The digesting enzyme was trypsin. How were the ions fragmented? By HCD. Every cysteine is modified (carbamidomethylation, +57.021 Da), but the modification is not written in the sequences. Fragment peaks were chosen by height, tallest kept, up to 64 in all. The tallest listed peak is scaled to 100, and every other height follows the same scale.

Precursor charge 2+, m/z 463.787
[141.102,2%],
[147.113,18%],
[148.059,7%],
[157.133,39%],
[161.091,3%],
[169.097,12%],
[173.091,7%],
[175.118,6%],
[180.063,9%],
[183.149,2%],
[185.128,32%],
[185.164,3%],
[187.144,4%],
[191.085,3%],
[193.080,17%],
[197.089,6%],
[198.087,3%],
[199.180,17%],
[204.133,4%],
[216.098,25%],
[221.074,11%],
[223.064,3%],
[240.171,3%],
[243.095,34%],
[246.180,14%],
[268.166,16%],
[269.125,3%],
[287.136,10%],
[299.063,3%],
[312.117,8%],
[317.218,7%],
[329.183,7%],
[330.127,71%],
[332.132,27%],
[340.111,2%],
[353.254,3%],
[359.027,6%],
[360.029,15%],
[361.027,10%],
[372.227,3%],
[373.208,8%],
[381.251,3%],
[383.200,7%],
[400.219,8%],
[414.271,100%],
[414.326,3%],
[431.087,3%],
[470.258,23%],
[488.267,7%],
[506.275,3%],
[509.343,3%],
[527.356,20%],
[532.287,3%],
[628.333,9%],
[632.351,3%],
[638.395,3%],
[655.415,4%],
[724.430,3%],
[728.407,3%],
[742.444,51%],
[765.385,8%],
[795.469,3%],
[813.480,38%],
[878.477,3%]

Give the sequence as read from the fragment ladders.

Precursor (2+) at m/z 463.787: neutral mass 925.559 Da.

Series: y; read from: C-terminus; start: water plus a proton (19.018):
y1 147.113: +128.095 = K
y2 246.180: +99.067 = V
y3 317.218: +71.038 = A
y4 414.271: +97.053 = P
y5 527.356: +113.085 = L/I
y6 655.415: +128.059 = Q
y7 742.444: +87.029 = S
y8 813.480: +71.036 = A
Mass difference, last y ion to MH+: 113.09 = L/I

We read the b series from the N-terminus, starting from a proton (1.007):
b2 185.128: +184.121 = possibly A + L/I (order not shown)
b4 400.219: +215.091 = possibly N + T, or Q + S (order not shown)

The assignment is IASQIPAVK, and calculation gives its mass as 925.560 Da. These steps cannot tell L from I.

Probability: 99%
Peak assignments:
- internal PA-CO, 141.102
- y1, 147.113
- a2, 157.133
- internal PA, 169.097
- b2, 185.128
- internal SQ-H2O, 198.087
- internal SQ, 216.098
- y2, 246.180
- internal PAV, 268.166
- internal ASQ-H2O, 269.125
- internal ASQ, 287.136
- y3, 317.218
- internal SQI, 329.183
- internal IPAV, 381.251
- b4, 400.219
- y4, 414.271
- y5, 527.356
- y6, 655.415
- y7-H2O, 724.430
- y7, 742.444
- y8-H2O, 795.469
- y8, 813.480
Further peaks fit a co-eluting peptide: LLTSPLHSAPPEK (3+, m/z 463.93): y3 373.208, y4 470.258, y6 628.333, y7 765.385, y8 878.477